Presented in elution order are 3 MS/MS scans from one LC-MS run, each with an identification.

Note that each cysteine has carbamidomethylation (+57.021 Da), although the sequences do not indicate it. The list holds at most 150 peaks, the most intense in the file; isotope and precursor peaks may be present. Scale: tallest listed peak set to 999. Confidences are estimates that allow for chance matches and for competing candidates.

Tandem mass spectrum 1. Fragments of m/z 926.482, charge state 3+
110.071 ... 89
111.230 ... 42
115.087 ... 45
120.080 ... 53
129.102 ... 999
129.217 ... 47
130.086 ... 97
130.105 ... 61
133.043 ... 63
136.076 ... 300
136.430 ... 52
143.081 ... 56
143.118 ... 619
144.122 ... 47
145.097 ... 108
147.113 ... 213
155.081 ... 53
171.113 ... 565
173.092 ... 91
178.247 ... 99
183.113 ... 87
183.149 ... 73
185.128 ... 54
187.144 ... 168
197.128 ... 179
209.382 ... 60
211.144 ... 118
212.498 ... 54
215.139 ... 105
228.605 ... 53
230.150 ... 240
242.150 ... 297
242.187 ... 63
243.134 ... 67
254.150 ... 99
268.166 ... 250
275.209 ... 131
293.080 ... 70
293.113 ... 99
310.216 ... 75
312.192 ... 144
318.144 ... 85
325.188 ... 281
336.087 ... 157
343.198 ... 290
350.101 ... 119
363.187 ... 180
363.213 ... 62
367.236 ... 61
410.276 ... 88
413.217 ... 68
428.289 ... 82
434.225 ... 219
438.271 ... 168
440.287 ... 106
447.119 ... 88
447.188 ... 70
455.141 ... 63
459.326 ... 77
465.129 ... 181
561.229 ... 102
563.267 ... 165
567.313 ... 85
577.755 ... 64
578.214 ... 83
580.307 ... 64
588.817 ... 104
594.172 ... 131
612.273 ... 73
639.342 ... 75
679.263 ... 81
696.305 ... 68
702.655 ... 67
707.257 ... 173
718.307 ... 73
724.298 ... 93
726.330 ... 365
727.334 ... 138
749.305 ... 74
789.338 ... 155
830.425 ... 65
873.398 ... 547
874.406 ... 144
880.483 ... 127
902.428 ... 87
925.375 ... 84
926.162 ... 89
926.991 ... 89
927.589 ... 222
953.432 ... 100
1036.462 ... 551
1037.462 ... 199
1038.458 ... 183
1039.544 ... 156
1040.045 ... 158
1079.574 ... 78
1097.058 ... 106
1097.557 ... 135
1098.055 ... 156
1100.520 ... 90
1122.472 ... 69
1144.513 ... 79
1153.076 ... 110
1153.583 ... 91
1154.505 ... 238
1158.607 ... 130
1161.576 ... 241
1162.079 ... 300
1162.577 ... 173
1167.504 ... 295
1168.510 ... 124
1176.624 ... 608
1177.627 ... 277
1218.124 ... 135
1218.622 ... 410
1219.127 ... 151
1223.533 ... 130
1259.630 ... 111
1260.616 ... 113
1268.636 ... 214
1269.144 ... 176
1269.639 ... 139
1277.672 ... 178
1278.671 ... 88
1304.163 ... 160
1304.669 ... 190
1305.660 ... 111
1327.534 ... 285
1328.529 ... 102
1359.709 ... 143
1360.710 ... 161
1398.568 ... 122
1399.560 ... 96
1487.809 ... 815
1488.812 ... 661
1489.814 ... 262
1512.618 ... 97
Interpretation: GLATLEDGM(diox)EIKPLTPAQYEEALKK [very likely, 85%]
Residues whose order the peaks leave open: G8-K12, P13-L14, A17-Q18, Y19-E21, A22-L23
Fragment ions:
  129.102 y1-H2O
  130.086 y1-NH3
  130.105 y1-H2O M+1
  136.076 Y immonium
  143.118 a2
  144.122 a2 M+1
  145.097 internal-AT-CO
  147.113 y1
  155.081 internal-AT-H2O
  171.113 b2
  173.092 internal-AT
  183.149 internal-PL-CO
  185.128 internal-LA
  187.144 internal-TL-CO
  197.128 internal-TL-H2O
  211.144 internal-PL
  215.139 internal-TL
  242.150 b3
  242.187 internal-IK
  243.134 internal-LE
  275.209 y2
  293.080 internal-M(diox)E
  293.113 internal-YE
  312.192 internal-PLT
  325.188 b4-H2O
  336.087 internal-DGM(diox)
  343.198 b4
  350.101 internal-GM(diox)E
  438.271 b5-H2O
  440.287 internal-KPLT
  459.326 y4
  465.129 internal-EDGM(diox)
  567.313 b6-H2O
  580.307 y10-NH3++
  588.817 y10++
  639.342 y11++
  718.307 internal-PAQYEE
  880.483 y7
  1039.544 y18++
  1040.045 y18++ M+1
  1079.574 y9
  1097.058 y19++
  1097.557 y19++ M+1
  1098.055 y19++ M+2
  1144.513 b11-H2O
  1153.076 y20-NH3++
  1153.583 y20-NH3++ M+1
  1158.607 y10-H2O
  1161.576 y20++
  1162.079 y20++ M+1
  1162.577 y20++ M+2
  1176.624 y10
  1177.627 y10 M+1
  1218.124 y21++
  1259.630 y22-H2O++
  1268.636 y22++
  1269.144 y22++ M+1
  1269.639 y22++ M+2
  1277.672 y11
  1278.671 y11 M+1
  1304.163 y23++
  1304.669 y23++ M+1
  1360.710 y24++
  1487.809 y13
  1488.812 y13 M+1
  1489.814 y13 M+2

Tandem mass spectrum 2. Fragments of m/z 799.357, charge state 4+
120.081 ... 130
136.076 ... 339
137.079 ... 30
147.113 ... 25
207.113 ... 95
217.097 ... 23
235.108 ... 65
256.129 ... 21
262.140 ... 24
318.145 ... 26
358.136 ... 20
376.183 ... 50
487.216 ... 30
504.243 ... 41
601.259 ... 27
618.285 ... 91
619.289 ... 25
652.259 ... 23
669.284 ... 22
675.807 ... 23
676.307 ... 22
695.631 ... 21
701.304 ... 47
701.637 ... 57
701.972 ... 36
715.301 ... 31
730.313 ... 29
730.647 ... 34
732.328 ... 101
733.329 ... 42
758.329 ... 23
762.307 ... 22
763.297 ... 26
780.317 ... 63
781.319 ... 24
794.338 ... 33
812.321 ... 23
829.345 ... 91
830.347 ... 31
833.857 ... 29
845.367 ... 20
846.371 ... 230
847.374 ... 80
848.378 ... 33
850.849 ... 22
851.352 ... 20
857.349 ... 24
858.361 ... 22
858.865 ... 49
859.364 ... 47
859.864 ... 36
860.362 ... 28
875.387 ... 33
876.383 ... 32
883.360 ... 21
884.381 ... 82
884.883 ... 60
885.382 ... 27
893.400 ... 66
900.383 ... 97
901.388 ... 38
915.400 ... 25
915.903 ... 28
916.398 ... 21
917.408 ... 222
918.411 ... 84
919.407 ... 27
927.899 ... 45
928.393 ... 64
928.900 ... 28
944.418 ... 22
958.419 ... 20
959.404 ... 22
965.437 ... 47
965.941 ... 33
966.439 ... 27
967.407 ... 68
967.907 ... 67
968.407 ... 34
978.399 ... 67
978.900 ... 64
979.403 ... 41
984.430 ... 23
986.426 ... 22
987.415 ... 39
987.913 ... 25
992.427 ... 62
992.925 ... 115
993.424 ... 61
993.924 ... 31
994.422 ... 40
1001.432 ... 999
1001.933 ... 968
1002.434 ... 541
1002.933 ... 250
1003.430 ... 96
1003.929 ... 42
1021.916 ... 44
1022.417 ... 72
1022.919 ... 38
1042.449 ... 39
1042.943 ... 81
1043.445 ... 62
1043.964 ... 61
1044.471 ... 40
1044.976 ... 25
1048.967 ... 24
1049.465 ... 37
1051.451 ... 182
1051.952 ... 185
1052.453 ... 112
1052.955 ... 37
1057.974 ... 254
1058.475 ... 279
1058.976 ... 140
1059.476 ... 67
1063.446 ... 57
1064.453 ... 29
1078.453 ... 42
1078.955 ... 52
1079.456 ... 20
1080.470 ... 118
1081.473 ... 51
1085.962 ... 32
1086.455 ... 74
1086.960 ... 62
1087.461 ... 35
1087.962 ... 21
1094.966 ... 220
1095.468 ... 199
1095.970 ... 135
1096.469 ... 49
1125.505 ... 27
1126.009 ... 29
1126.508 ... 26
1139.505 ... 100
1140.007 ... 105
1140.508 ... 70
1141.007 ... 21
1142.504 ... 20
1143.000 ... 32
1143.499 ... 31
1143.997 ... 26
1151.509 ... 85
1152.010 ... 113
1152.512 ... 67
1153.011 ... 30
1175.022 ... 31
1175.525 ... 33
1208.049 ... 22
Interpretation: FSTSNDQIISPASQMALGDIYANNNQNDK with a potassium ion in place of a proton (+37.956 Da) (unlocalised) [very likely, 90%]
Fragment ions:
  120.081 F immonium
  136.076 Y immonium
  137.079 Y immonium M+1
  147.113 y1
  207.113 a2
  217.097 b2-H2O
  235.108 b2
  256.129 internal-SPA
  262.140 y2
  318.145 b3-H2O
  358.136 internal-NDQ
  376.183 y3
  487.216 y4-NH3
  504.243 y4
  601.259 y5-NH3
  618.285 y5
  619.289 y5 M+1
  652.259 b6
  715.301 y6-NH3
  732.328 y6
  733.329 y6 M+1
  762.307 b7-H2O
  763.297 b7-NH3
  780.317 b7
  781.319 b7 M+1
  794.338 y14++
  829.345 y7-NH3
  830.347 y7-NH3 M+1
  846.371 y7
  847.374 y7 M+1
  848.378 y7 M+2
  875.387 b8-H2O
  893.400 b8
  900.383 y8-NH3
  901.388 y8-NH3 M+1
  917.408 y8
  918.411 y8 M+1
  919.407 y8 M+2
  967.407 y17++
  967.907 y17++ M+1
  968.407 y17++ M+2
  1042.449 y19-H2O++
  1042.943 y19-NH3++
  1043.445 y19-NH3++ M+1
  1051.451 y19++
  1051.952 y19++ M+1
  1052.453 y19++ M+2
  1052.955 y19++ M+3
  1063.446 y9-NH3
  1064.453 y9-NH3 M+1
  1080.470 y9
  1081.473 y9 M+1
  1085.962 y20-H2O++
  1086.455 y20-NH3++
  1086.960 y20-NH3++ M+1
  1087.461 y20-NH3++ M+2
  1087.962 y20-NH3++ M+3
  1094.966 y20++
  1095.468 y20++ M+1
  1095.970 y20++ M+2
  1096.469 y20++ M+3
  1142.504 y21-H2O++
  1143.000 y21-NH3++
  1143.499 y21-NH3++ M+1
  1143.997 y21-NH3++ M+2
  1151.509 y21++
  1152.010 y21++ M+1
  1152.512 y21++ M+2
  1153.011 y21++ M+3
  1208.049 y22++

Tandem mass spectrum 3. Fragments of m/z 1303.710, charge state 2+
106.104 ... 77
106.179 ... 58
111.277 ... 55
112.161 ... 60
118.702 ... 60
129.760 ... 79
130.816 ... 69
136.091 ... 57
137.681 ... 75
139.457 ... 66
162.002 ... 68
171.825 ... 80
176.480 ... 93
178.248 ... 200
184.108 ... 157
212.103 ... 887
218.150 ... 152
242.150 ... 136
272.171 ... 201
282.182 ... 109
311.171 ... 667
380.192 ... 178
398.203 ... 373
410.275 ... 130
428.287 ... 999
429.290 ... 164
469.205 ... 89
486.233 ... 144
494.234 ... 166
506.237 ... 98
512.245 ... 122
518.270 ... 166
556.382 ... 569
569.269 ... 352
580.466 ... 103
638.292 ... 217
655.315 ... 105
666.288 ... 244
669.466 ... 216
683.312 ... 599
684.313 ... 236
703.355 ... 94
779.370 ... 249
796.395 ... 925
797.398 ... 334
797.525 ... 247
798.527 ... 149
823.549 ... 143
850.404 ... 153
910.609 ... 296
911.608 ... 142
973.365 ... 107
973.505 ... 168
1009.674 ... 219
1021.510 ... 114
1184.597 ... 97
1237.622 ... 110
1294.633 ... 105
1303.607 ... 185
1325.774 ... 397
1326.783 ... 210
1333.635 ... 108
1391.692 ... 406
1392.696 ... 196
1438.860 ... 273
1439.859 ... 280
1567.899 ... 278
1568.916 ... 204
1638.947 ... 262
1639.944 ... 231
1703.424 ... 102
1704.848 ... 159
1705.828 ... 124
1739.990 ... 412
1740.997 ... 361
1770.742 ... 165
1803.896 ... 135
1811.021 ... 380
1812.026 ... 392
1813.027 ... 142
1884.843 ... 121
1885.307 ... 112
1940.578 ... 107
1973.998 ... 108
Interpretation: (+26)-ANVSNGNIATAEISNDVLQLKPLAK [very likely, 90%]
Residues whose order the peaks leave open: A1-N2, S14-D16, P22-L23, A24-K25
Fragment ions:
  184.108 a2
  212.103 b2
  218.150 y2
  242.150 internal-LQ
  282.182 internal-PLA
  311.171 b3
  380.192 b4-H2O
  398.203 b4
  410.275 y4-H2O
  428.287 y4
  429.290 y4 M+1
  494.234 b5-H2O
  512.245 b5
  556.382 y5
  569.269 b6
  655.315 a7
  666.288 b7-NH3
  669.466 y6
  683.312 b7
  684.313 b7 M+1
  779.370 b8-NH3
  796.395 b8
  797.398 b8 M+1
  797.525 y7
  798.527 y7 M+1
  850.404 b9-NH3
  910.609 y8
  911.608 y8 M+1
  1009.674 y9
  1021.510 b11-H2O
  1325.774 y12
  1326.783 y12 M+1
  1438.860 y13
  1439.859 y13 M+1
  1567.899 y14
  1638.947 y15
  1639.944 y15 M+1
  1739.990 y16
  1740.997 y16 M+1
  1811.021 y17
  1812.026 y17 M+1
  1813.027 y17 M+2

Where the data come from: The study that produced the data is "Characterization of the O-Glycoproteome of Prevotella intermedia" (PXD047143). Origin (species): Prevotella intermedia ATCC 25611 = DSM 20706. Sample details: strain: ATCC 25611. Enzymatic digestion was performed using trypsin. The instrument used was Orbitrap Fusion Lumos.